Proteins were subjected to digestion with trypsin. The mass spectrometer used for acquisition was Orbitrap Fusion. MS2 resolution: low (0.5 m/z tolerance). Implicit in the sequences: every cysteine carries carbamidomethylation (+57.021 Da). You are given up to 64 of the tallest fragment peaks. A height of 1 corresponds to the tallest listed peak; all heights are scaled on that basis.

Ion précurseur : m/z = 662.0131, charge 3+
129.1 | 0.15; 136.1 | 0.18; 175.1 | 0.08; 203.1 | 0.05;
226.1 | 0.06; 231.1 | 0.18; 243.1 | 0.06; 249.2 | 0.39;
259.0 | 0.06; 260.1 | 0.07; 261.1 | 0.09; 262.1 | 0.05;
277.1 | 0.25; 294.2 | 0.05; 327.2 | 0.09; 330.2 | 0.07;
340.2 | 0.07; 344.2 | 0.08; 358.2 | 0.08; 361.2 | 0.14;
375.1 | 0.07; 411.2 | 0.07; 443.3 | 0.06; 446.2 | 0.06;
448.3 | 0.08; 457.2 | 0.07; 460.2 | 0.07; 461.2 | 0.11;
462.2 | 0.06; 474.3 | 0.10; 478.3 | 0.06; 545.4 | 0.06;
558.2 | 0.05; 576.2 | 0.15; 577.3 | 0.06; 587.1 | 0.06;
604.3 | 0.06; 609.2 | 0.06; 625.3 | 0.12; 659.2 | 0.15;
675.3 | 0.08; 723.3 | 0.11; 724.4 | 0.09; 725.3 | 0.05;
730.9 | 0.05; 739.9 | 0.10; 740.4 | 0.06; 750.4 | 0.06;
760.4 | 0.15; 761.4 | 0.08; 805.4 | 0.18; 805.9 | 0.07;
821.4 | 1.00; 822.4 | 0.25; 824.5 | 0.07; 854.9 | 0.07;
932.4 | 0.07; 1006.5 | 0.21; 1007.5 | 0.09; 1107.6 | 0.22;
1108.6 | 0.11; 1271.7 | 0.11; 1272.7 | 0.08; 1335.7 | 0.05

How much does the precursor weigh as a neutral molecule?
By the relation M = (m/z − 1.00728) × 3, M is 1983.017 Da.

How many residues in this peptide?
17 residues long.

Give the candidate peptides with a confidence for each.
* LYLMKPIETATM(ox)QSSVR (99%)

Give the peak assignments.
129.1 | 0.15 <unknown>; 136.1 | 0.18 <imm(Y)>; 175.1 | 0.08 <y1>; 203.1 | 0.05 <unknown>;
226.1 | 0.06 <unknown>; 231.1 | 0.18 <unknown>; 243.1 | 0.06 <unknown>; 249.2 | 0.39 <a2>;
259.0 | 0.06 <b2-H2O>; 260.1 | 0.07 <unknown>; 261.1 | 0.09 <b4++>; 262.1 | 0.05 <unknown>;
277.1 | 0.25 <b2>; 294.2 | 0.05 <unknown>; 327.2 | 0.09 <unknown>; 330.2 | 0.07 <unknown>;
340.2 | 0.07 <unknown>; 344.2 | 0.08 <y3-NH3>; 358.2 | 0.08 <unknown>; 361.2 | 0.14 <y3>;
375.1 | 0.07 <unknown>; 411.2 | 0.07 <unknown>; 443.3 | 0.06 <unknown>; 446.2 | 0.06 <unknown>;
448.3 | 0.08 <unknown>; 457.2 | 0.07 <unknown>; 460.2 | 0.07 <unknown>; 461.2 | 0.11 <unknown>;
462.2 | 0.06 <unknown>; 474.3 | 0.10 <unknown>; 478.3 | 0.06 <unknown>; 545.4 | 0.06 <b9++>;
558.2 | 0.05 <y5-H2O>; 576.2 | 0.15 <y5>; 577.3 | 0.06 <y5 isotope>; 587.1 | 0.06 <unknown>;
604.3 | 0.06 <unknown>; 609.2 | 0.06 <unknown>; 625.3 | 0.12 <unknown>; 659.2 | 0.15 <y12-H2O++>;
675.3 | 0.08 <unknown>; 723.3 | 0.11 <y6>; 724.4 | 0.09 <unknown>; 725.3 | 0.05 <unknown>;
730.9 | 0.05 <unknown>; 739.9 | 0.10 <unknown>; 740.4 | 0.06 <unknown>; 750.4 | 0.06 <unknown>;
760.4 | 0.15 <unknown>; 761.4 | 0.08 <unknown>; 805.4 | 0.18 <unknown>; 805.9 | 0.07 <unknown>;
821.4 | 1.00 <unknown>; 822.4 | 0.25 <unknown>; 824.5 | 0.07 <y7>; 854.9 | 0.07 <unknown>;
932.4 | 0.07 <unknown>; 1006.5 | 0.21 <unknown>; 1007.5 | 0.09 <unknown>; 1107.6 | 0.22 <unknown>;
1108.6 | 0.11 <unknown>; 1271.7 | 0.11 <unknown>; 1272.7 | 0.08 <unknown>; 1335.7 | 0.05 <y12>

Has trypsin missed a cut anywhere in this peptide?
No missed cleavages.

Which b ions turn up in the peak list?
b2, b4 and b9.

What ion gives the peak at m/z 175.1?
The peak at m/z 175.1 is assigned to y1, which represents the last residue (R), charge 1+.